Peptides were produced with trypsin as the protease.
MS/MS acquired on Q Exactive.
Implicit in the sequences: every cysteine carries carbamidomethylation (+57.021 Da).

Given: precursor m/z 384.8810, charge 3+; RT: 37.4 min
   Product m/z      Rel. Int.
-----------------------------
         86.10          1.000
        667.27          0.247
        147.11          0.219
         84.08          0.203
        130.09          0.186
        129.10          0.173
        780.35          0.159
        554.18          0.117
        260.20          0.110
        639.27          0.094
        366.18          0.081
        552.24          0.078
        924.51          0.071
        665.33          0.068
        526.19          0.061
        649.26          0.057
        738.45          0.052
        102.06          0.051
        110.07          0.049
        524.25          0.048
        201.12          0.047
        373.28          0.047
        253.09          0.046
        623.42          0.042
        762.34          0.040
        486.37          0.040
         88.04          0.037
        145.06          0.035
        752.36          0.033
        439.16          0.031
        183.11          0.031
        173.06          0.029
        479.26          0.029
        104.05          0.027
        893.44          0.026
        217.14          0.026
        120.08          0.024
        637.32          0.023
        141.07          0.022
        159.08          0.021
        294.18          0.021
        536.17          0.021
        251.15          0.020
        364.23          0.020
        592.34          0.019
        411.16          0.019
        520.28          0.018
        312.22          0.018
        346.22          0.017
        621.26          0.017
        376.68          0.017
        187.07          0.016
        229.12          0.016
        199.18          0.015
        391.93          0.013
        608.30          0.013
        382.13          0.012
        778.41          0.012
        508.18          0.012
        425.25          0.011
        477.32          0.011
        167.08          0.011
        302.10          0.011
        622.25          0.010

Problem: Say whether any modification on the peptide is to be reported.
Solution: No, nothing to report.

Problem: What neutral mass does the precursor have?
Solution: The calculation (m/z − 1.00728) × 3 returns 1151.621 Da.

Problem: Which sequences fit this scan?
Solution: IDGEDHLILK
Probability: 99%

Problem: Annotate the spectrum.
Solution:
84.08: immonium K-17
86.10: immonium L/I
88.04: immonium D
102.06: immonium E
110.07: immonium H
129.10: y1-18
130.09: y1-17
145.06: internal DG-28
147.11: y1
159.08: internal GE-28
173.06: internal DG
187.07: internal GE
201.12: a2
229.12: b2
251.15: internal HL
253.09: internal DH
260.20: y2
302.10: internal DGE
312.22: y5^2+
364.23: internal HLI
366.18: internal DHL
373.28: y3
382.13: internal EDH
425.25: y7-18^2+
439.16: internal GEDH
477.32: internal HLIL
479.26: internal DHLI
486.37: y4
520.28: y9^2+
623.42: y5
639.27: a6
649.26: b6-18
667.27: b6
738.45: y6
752.36: a7
762.34: b7-18
780.35: b7
893.44: b8
924.51: y8

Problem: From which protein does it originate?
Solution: Co-chaperonin GroES (groS, A0A0B7H2J8, Treponema phagedenis), residues 70 to 79.

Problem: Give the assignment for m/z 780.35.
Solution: m/z 780.35 represents b7, namely the first 7 residues (IDGEDHL), charge 1+.